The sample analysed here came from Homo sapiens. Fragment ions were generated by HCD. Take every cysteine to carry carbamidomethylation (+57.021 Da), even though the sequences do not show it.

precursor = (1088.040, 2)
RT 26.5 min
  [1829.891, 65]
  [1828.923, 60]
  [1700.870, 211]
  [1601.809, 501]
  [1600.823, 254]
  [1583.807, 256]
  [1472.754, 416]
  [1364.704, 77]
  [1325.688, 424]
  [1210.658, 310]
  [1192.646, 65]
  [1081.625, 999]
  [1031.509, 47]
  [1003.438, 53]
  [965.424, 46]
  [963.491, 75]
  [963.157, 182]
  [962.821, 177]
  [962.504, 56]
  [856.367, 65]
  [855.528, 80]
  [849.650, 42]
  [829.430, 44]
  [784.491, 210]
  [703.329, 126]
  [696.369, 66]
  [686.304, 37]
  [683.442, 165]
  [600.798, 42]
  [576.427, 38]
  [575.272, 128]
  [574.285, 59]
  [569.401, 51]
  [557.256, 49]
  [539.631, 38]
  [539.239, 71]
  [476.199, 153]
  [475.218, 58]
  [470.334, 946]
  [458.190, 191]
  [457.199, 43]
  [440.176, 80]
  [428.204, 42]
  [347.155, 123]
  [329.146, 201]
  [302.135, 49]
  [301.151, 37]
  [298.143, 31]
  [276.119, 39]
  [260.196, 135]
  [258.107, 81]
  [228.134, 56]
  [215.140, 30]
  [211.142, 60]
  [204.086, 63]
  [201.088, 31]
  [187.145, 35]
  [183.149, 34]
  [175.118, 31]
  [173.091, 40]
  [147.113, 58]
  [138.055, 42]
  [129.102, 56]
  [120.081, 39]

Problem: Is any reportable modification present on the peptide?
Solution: Yes. On the peptide: deamidation on Q7.

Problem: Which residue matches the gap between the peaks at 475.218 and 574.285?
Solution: Gap of 99.067 observed, consistent with residue mass 99.068 for valine (V).

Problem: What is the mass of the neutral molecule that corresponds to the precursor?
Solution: With 1.00728 as the proton mass, (m/z − 1.00728) × 2 = 2174.065 Da.

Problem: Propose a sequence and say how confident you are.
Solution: SSTAQVQ[+0.9840]FDEPEATGGVPILK 90% or SSTAQ[+0.9840]VQFDEPEATGGVPILK 5%
Too few site-determining ions to place the modification firmly.

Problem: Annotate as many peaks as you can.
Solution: 147.113 y1; 260.196 y2; 470.334 y4; 569.401 y5; 683.442 y7; 784.491 y8; 855.528 y9; 1081.625 y11; 1210.658 y12; 1325.688 y13; 1472.754 y14; 1601.809 y15; 1700.870 y16; 1828.923 y17; 276.119 b3; 347.155 b4; 475.218 b5; 574.285 b6; 703.329 b7; 965.424 b9; 129.102 y1-H2O; 1192.646 y12-H2O; 1583.807 y15-H2O; 258.107 b3-H2O; 329.146 b4-H2O; 457.199 b5-H2O; 458.190 b5-NH3; 557.256 b6-NH3; 686.304 b7-NH3; 173.091 internal TA; 183.149 internal PI-CO; 201.088 internal EA; 211.142 internal PI; 228.134 internal QV; 301.151 internal TAQ; 302.135 internal EAT; 120.081 F immonium

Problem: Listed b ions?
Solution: b3, b4, b5, b6, b7 and b9.

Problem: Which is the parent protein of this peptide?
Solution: Neural cell adhesion molecule 1 (NCAM1, P13591), residues 522 to 542.

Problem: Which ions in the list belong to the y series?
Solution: y1, y2, y4, y5, y7, y8, y9, y11, y12, y13, y14, y15, y16 and y17.